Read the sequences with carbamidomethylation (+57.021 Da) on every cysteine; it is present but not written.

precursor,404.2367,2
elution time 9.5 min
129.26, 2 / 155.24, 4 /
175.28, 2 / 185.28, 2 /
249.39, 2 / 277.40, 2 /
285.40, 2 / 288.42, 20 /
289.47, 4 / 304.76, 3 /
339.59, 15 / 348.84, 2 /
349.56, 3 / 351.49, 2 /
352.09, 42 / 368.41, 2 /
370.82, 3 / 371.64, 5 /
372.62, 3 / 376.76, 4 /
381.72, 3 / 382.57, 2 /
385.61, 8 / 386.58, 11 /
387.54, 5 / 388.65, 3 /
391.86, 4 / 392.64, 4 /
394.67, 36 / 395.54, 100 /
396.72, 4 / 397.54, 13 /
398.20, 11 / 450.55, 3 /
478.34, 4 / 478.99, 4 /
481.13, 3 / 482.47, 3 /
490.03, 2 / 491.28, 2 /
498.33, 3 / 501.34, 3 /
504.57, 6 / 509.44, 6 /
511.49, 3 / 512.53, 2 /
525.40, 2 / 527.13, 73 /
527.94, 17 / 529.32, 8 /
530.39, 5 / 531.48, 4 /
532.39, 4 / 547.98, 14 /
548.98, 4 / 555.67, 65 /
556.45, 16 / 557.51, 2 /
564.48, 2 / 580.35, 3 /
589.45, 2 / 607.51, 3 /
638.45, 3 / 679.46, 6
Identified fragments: y4 = 509.44; y6 = 679.46; b5-NH3 = 525.40; b6-NH3 = 638.45; precursor-H2O++ = 395.54
Rank 1: QAVDQIK(+6)
Chance of being right: 95%
Could also be: none in contention
Mods: a heavy SILAC label on K7
Molecular formula: C28[13C]6H60N10O12
Theoretical neutral mass: 806.4593 Da
Mass error: -0.6 ppm
Share of listed intensity explained: 19%
Backbone bonds with an ion: 2 of 6
Taxon: Homo sapiens
Observed mass: 806.459 Da
Order not shown by the fragments: A2-V3, D4-K7

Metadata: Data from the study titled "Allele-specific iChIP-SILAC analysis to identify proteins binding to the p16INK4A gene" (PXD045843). Taxon: Homo sapiens. The sample: strain: HCT116; material: cells; treatment: anti-FLAG immunoprecipitation (iChIP of p16INK4A locus). The protease used was trypsin. The mass spectrometer used was LTQ Orbitrap Velos, with CID as the fragmentation method. Fragment masses are of low resolution, good to about 0.5 m/z.